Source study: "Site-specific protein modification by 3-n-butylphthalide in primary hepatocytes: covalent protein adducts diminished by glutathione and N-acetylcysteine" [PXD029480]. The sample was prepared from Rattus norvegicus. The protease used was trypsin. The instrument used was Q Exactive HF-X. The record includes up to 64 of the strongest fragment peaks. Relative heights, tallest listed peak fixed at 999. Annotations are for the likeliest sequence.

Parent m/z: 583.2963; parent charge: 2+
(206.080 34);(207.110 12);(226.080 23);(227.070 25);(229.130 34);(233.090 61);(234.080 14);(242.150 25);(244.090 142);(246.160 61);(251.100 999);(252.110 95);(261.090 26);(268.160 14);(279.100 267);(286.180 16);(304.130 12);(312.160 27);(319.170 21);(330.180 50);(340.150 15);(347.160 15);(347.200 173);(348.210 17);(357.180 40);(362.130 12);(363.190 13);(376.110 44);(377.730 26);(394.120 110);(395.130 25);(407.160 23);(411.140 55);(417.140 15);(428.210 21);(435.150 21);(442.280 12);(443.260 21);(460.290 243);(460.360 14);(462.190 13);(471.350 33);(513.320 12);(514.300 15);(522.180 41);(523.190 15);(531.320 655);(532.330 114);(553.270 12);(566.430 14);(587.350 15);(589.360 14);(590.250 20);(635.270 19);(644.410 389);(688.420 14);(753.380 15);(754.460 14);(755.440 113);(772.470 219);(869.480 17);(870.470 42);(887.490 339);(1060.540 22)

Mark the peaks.
229.130 = y2-NH3 | 242.150 = internal QL | 246.160 = y2 | 251.100 = a2 | 261.090 = b2-H2O | 279.100 = b2 | 330.180 = y3-NH3 | 347.200 = y3 | 357.180 = internal DQL | 376.110 = b3-H2O | 377.730 = y7-H2O²⁺ | 394.120 = b3 | 407.160 = internal YDQ | 442.280 = y4-H2O | 443.260 = y4-NH3 | 460.290 = y4 | 513.320 = y5-H2O | 514.300 = y5-NH3 | 522.180 = b4 | 531.320 = y5 | 635.270 = b5 | 644.410 = y6 | 754.460 = y7-H2O | 755.440 = y7-NH3 | 772.470 = y7 | 869.480 = y8-H2O | 870.470 = y8-NH3 | 887.490 = y8

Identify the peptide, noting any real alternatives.
DYDQLALTAR - 99%

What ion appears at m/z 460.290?
m/z 460.290, ion y4, the last 4 residues (LTAR), charge 1+.

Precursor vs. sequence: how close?
The theoretical m/z is 583.2960, which gives an error of +0.5 ppm.

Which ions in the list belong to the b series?
b2, b3, b4 and b5.